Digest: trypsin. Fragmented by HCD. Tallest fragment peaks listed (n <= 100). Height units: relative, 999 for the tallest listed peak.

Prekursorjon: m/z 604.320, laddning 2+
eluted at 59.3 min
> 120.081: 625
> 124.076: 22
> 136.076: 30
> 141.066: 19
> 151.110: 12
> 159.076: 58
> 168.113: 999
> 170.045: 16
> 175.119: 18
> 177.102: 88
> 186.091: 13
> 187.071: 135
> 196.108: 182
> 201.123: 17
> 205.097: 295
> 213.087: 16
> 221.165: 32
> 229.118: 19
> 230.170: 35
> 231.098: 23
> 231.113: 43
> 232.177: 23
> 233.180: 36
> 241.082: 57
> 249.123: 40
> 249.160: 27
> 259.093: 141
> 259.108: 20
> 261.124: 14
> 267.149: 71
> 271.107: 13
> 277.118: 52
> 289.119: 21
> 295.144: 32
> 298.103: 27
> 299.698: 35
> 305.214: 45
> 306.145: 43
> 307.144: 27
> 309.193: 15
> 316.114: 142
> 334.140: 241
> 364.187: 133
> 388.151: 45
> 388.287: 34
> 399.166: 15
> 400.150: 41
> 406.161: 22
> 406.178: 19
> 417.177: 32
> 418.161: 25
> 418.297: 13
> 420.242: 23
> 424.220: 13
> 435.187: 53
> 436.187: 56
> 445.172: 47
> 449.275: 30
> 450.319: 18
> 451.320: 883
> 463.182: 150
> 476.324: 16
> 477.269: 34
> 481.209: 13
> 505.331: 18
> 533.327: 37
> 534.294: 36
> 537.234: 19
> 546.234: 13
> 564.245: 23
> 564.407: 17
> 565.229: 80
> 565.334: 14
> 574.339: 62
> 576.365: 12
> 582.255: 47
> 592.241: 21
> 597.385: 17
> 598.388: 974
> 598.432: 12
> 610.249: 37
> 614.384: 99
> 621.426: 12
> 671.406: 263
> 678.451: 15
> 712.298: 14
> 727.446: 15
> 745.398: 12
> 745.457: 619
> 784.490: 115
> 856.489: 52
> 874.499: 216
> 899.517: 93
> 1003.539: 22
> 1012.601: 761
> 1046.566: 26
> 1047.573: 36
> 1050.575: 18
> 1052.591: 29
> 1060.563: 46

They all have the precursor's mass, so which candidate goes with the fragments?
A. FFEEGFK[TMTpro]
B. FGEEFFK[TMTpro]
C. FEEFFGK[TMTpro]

B
How many b and y ions match? 5 for A, 10 for B and 4 for C.

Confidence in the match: confident
Fragment matches:
m/z 120.081: imm F
m/z 159.076: int GE-CO
m/z 177.102: a2
m/z 187.071: int GE
m/z 205.097: b2
m/z 231.098: int EE-CO
m/z 241.082: int EE-H2O
m/z 249.123: int EF-CO
m/z 259.093: int EE
m/z 259.108: int EF-H2O
m/z 267.149: int FF-CO
m/z 277.118: int EF
m/z 295.144: int FF
m/z 298.103: int GEE-H2O
m/z 305.214: whole tag
m/z 306.145: a3
m/z 316.114: int GEE
m/z 334.140: b3
m/z 388.151: int EEF-H2O
m/z 406.161: int EEF
m/z 435.187: a4
m/z 445.172: b4-H2O
m/z 451.320: y1
m/z 463.182: b4
m/z 582.255: a5
m/z 592.241: b5-H2O
m/z 598.388: y2
m/z 610.249: b5
m/z 727.446: y3-H2O
m/z 745.457: y3
m/z 856.489: y4-H2O
m/z 874.499: y4
m/z 1003.539: y5
m/z 1060.563: y6